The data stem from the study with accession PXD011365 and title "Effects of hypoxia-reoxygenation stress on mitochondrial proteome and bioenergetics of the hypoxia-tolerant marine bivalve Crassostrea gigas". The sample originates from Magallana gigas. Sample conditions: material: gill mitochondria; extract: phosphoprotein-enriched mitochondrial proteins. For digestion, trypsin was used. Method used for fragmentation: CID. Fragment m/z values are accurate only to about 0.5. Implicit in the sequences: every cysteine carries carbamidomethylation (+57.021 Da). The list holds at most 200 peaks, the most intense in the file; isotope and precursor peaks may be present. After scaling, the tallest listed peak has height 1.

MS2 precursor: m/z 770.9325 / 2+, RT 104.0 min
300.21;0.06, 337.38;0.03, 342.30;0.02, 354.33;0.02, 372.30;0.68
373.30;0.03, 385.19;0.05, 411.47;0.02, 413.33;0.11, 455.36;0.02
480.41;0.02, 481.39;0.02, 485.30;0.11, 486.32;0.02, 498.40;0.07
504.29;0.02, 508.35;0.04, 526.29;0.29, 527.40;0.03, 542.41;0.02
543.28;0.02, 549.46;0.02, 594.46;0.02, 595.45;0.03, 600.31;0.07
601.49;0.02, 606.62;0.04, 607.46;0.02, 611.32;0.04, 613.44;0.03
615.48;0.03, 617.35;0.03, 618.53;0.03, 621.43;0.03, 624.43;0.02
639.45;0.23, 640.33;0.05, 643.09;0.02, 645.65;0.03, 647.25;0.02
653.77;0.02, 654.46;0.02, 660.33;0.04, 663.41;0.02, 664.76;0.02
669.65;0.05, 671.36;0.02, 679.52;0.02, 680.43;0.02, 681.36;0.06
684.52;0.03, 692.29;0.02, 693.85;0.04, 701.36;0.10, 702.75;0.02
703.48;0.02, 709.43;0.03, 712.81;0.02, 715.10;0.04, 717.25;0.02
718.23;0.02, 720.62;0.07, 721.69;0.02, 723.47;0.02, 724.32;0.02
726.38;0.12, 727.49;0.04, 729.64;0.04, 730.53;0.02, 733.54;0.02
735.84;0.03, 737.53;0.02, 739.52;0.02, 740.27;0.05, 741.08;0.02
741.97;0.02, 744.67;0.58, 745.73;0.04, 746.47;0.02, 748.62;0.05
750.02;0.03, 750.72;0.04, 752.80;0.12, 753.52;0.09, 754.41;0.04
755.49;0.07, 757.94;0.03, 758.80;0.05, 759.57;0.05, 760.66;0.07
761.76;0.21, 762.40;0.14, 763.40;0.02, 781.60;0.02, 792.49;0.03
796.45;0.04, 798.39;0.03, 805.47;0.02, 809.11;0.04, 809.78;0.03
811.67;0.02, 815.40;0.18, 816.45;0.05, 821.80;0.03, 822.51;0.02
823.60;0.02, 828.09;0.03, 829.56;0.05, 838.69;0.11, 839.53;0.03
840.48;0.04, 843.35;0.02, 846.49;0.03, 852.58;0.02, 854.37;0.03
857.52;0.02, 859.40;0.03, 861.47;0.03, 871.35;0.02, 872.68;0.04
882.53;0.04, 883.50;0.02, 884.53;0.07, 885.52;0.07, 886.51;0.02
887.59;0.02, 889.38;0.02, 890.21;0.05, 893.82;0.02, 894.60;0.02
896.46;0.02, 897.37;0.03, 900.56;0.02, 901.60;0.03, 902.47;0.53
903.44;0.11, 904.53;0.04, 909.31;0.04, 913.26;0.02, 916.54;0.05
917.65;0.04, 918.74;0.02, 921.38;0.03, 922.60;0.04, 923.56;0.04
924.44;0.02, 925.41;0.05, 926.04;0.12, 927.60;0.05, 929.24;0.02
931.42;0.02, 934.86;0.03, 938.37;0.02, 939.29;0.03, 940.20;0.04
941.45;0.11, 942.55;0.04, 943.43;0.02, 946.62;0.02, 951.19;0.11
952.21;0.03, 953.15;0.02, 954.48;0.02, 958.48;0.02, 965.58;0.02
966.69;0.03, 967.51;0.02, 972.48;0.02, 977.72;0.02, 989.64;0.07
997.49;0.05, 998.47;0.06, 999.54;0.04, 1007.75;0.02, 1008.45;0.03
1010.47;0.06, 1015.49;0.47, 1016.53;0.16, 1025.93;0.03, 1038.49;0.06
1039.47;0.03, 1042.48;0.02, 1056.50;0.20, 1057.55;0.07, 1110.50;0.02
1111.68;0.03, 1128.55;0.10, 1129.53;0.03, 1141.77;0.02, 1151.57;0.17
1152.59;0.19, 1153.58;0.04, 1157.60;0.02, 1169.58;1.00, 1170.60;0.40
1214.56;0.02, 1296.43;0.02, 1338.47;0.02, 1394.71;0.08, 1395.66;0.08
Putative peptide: ALDLIISNTDLPQK 0.99
Elemental formula: C68H117N17O23
Calculated mass: 1539.8508 Da
Error: -0.2 ppm
Matched intensity: 53%
Bonds covered: 10 of 13
Stretches of unproven order: A1-D3, P12-Q13
What each peak is: y3+ (372.30); y4+ (485.30); y5+ (600.31); y6+ (701.36); y7+ (815.40); y8+ (902.47); y9+ (1015.49); y10+ (1128.55); b3+ (300.21); b4+ (413.33); b5+ (526.29); b6+ (639.45); b7+ (726.38); b8+ (840.48); b9+ (941.45); b10+ (1056.50); b11+ (1169.58); b13+ (1394.71); y7-NH3+ (798.39); y9-H2O+ (997.49); y9-NH3+ (998.47); b10-H2O+ (1038.49); b11-H2O+ (1151.57); b11-NH3+ (1152.59); a4+ (385.19); precursor-H2O++ (761.76); y3+ isotope (373.30); y4+ isotope (486.32); b5+ isotope (527.40); y5+ isotope (601.49); b6+ isotope (640.33); b7+ isotope (727.49); y7+ isotope (816.45); y8+ isotope (903.44); b9+ isotope (942.55); y9-NH3+ isotope (999.54); y9+ isotope (1016.53); b10+ isotope (1057.55); y10+ isotope (1129.53); b11-NH3+ isotope (1153.58); b11+ isotope (1170.60); b13+ isotope (1395.66)